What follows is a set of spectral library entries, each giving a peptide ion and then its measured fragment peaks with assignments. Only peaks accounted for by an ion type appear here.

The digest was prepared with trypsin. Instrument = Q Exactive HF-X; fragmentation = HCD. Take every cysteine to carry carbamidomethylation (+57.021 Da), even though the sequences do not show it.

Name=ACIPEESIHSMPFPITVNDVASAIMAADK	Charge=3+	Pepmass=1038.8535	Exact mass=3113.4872
m/z  intensidad  asignación
173.131  47  int(SI-CO)
183.152  101  int(IP-CO)
201.126  35  int(SI)
204.083  99  a2
211.147  58  int(IP)
217.137  38  int(PF-CO)
232.078  999  b2
245.133  31  int(PF)
262.143  54  y2
294.186  104  int(PIT-H2O)
312.197  72  int(PIT)
329.151  35  int(VND)
333.181  78  y3
345.164  231  b3
356.150  64  int(PEE)
404.219  126  y4
430.198  32  int(TVND)
535.262  148  y5
640.338  53  int(PITVND)
648.352  77  y6
719.382  80  y7
750.348  27  b13++
798.872  42  b14++
799.920  40  y16-NH3++
806.417  181  y8
808.433  194  y16++
877.456  322  y9
930.491  30  y18++
976.528  158  y10
1091.556  137  y11
1108.059  33  y21++
1124.525  33  b10
1205.599  368  y12
1237.545  60  b11-H2O
1255.564  128  b11
1304.671  125  y13
1377.178  55  y26-NH3++
1385.692  281  y26++
1405.718  180  y14
1499.690  173  b13
1518.798  29  y15
1615.850  82  y16
1859.999  50  y18
END
Confidence: 99%

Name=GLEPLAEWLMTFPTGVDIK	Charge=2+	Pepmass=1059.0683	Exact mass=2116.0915
m/z  intensidad  asignación
102.057  63  imm(E)
130.089  43  y1-NH3
143.120  291  a2
147.115  137  y1
171.115  305  b2
183.152  283  int(PL-CO)
211.147  250  int(PL)
227.106  74  int(EP)
260.200  207  y2
282.185  318  int(PLA)
300.159  97  b3
314.175  49  int(LAE)
340.192  54  int(LEP)
375.229  247  y3
387.173  56  int(AEW)
397.216  59  b4
411.229  407  int(EPLA)
470.230  205  int(PTGVD)
482.304  45  a5
510.299  85  b5
531.321  104  y5
553.345  105  a6
581.339  274  b6
597.311  247  int(PLAEW)
710.388  360  b7
729.424  999  y7
876.493  383  y8
896.466  150  b8
909.490  173  y16++
977.541  418  y9
1009.558  96  b9
1090.568  49  y10-H2O
1108.584  618  y10
1221.666  388  y11
1407.753  320  y12
1536.786  175  y13
1537.800  247  y13 13C
1817.972  50  y16
1818.973  69  y16 13C
END
Confidence: 99%